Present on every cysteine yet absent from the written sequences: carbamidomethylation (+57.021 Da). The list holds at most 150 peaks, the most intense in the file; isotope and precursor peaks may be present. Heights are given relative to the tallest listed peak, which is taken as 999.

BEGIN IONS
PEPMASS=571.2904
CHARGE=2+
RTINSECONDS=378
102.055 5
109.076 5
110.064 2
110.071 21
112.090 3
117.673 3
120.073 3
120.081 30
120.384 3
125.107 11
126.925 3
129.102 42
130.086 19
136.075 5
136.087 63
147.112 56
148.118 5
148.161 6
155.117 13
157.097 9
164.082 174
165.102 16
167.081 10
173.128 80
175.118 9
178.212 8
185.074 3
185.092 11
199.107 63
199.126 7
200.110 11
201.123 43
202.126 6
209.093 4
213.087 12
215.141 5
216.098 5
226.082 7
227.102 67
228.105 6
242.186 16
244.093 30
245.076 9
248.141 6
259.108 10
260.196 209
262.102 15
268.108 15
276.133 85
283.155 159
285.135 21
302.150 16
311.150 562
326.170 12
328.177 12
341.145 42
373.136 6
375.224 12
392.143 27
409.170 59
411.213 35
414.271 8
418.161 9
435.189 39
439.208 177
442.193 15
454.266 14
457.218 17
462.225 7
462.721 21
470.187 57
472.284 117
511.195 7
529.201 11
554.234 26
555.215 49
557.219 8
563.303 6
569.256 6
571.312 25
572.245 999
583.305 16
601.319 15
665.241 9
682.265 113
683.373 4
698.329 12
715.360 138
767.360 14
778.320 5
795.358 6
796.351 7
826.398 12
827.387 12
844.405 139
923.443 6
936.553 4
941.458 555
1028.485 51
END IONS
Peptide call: LSPENEPDLK (very high)
Molecular formula: C49H80N12O19; Monoisotopic mass: 1140.5663 Da; Share of listed intensity explained: 40%; Backbone bonds with an ion: 8 of 9; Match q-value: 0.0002; Precursor neutral mass: 1140.566 Da; Order not shown by the fragments: E6-P7
Ion assignments:
102.055 → imm. E
129.102 → y1-H2O
130.086 → y1-NH3
147.112 → y1
148.118 → y1 13C
157.097 → int(SP-CO)
167.081 → int(SP-H2O)
173.128 → a2
185.092 → int(SP)
199.107 → int(PE-CO)
200.110 → int(PE-CO) 13C
201.123 → b2
202.126 → b2 13C
209.093 → int(PE-H2O)
213.087 → int(PD)
216.098 → int(EN-CO)
226.082 → int(EN-H2O)
227.102 → int(PE)
228.105 → int(PE) 13C
242.186 → y2-H2O
244.093 → int(EN)
260.196 → y2
326.170 → int(PDL)
341.145 → int(PEN)
373.136 → int(ENE)
375.224 → y3
454.266 → y4-H2O
462.225 → y8-H2O(2+)
462.721 → y8-NH3(2+)
470.187 → int(PENE)
583.305 → y5-H2O
601.319 → y5
682.265 → int(PENEPD)
698.329 → y6-NH3
715.360 → y6
767.360 → b7
826.398 → y7-H2O
827.387 → y7-NH3
844.405 → y7
923.443 → y8-H2O
941.458 → y8
1028.485 → y9

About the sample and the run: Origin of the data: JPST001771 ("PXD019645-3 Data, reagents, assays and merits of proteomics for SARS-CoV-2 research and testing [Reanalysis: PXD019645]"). The proteins were cleaved with trypsin. Instrument of acquisition: Orbitrap Fusion Lumos.